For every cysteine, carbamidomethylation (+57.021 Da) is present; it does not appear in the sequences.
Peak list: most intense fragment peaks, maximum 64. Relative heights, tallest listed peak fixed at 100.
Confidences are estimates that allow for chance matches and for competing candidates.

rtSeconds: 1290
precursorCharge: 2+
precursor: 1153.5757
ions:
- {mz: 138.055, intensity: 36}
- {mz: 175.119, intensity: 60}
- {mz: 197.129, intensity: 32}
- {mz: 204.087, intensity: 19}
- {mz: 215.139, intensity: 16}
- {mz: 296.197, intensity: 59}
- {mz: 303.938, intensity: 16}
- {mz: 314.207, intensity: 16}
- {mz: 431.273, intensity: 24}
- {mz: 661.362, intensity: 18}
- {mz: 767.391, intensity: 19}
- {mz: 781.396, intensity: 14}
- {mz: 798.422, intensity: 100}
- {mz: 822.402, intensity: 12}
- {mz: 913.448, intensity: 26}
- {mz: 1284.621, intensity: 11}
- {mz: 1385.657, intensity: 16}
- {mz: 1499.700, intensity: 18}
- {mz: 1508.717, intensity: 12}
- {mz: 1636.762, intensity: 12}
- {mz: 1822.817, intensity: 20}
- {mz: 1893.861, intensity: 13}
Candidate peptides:
  ITVVAGEHNTEEIDHTEQKR (firm)
PTMs: none
Theoretical neutral mass: 2305.1299 Da
Precursor mass error: +3.0 ppm
Matched intensity: 82%
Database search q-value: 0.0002
Organism: Equus caballus
Neutral mass: 2305.137 Da
Residues the ladder does not order: I1-T2, G6-E7, E11-I13, T16-E17, Q18-K19
Identified fragments:
ion	m/z
y(1)	175.119
b(2)-18	197.129
b(2)	215.139
b(3)-18	296.197
b(3)	314.207
y(3)	431.273
y(5)	661.362
y(6)-17	781.396
y(6)	798.422
y(7)	913.448
y(10)	1284.621
y(11)	1385.657
y(12)	1499.700
b(14)	1508.717
y(13)	1636.762
y(15)	1822.817
y(16)	1893.861

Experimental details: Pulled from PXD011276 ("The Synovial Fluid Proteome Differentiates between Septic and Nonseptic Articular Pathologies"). The specimen is from Equus caballus. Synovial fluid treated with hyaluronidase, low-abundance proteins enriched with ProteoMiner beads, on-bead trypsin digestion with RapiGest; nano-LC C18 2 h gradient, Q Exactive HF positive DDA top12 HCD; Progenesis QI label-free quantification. Experimental condition: material: synovial fluid; health: osteochondrosis; extract: ProteoMiner low-abundance protein enrichment, on-bead tryptic digest. Digest: trypsin.